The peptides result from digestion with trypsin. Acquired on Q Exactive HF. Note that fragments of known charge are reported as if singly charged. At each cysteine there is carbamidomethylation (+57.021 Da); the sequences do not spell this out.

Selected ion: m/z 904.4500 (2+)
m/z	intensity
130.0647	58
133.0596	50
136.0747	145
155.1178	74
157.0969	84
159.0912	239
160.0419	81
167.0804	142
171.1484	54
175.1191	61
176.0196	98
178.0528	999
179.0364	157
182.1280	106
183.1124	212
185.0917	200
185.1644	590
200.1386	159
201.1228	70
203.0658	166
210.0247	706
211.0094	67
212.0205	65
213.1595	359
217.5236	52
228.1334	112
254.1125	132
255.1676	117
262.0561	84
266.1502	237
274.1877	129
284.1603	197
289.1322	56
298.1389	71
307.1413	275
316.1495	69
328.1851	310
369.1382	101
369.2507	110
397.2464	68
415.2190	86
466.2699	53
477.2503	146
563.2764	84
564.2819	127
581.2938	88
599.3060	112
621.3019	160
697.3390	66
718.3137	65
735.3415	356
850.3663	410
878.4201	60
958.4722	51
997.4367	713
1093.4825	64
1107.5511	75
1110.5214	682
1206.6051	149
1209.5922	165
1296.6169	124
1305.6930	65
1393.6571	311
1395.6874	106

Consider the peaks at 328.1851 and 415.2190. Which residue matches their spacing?
The gap amounts to 87.0339; the matching residue is serine (S) at residue mass 87.0320.

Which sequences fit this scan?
{"VLDSPSVIFDNGSGLCK": "99%"}

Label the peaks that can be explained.
  307.1413 y2
  477.2503 y4
  564.2819 y5
  621.3019 y6
  735.3415 y7
  850.3663 y8
  997.4367 y9
  1110.5214 y10
  1209.5922 y11
  1296.6169 y12
  1393.6571 y13
  697.3390 y13(2+)
  213.1595 b2
  328.1851 b3
  415.2190 b4
  599.3060 b6
  289.1322 y2-H2O
  718.3137 y7-NH3
  1093.4825 y10-NH3
  581.2938 b6-H2O
  185.1644 a2
  157.0969 internal SP-CO
  167.0804 internal SP-H2O
  185.0917 internal SP
  203.0658 internal DS
  266.1502 internal PSV-H2O
  284.1603 internal PSV
  298.1389 internal LDS-H2O
  316.1495 internal LDS
  397.2464 internal PSVI

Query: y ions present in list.
y2, y4, y5, y6, y7, y8, y9, y10, y11, y12 and y13.

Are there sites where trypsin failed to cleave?
Missed cleavages: none.